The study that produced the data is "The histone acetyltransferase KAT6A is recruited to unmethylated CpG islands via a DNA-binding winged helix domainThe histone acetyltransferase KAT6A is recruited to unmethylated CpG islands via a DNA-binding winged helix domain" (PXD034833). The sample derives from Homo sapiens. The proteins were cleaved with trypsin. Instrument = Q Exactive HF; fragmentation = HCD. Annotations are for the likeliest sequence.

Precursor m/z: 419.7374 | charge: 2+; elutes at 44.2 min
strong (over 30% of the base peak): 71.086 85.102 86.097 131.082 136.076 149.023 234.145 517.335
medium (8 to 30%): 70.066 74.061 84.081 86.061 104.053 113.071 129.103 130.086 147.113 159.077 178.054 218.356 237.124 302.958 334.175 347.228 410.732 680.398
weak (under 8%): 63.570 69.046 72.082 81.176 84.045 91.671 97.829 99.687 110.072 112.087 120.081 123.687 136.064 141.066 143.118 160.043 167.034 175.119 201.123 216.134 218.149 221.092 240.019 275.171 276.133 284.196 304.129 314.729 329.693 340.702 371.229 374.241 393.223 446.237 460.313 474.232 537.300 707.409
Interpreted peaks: y1 (147.113); y2 (234.145); y3 (347.228); y4 (460.313); y5 (517.335); y6 (680.398); y6^2+ (340.702); b2 (159.077); y1-H2O (129.103); y1-NH3 (130.086); y2-H2O (216.134); b2-H2O (141.066); b3-H2O (304.129); b5-H2O (474.232); a2 (131.082); precursor-H2O^2+ (410.732); int LS (201.123); int YG (221.092); int GIL (284.196); int YGI (334.175); int GILS (371.229); T immonium (74.061); K-NH3 immonium (84.081); L/I immonium (86.097); Y immonium (136.076)
Assignment: GTYGILSK
Estimated confidence: 99%
Precursor mass error: +0.7 ppm
Bonds covered: 6 of 7
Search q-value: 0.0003
Organism: Homo sapiens
Residues whose order the peaks leave open: G1-T2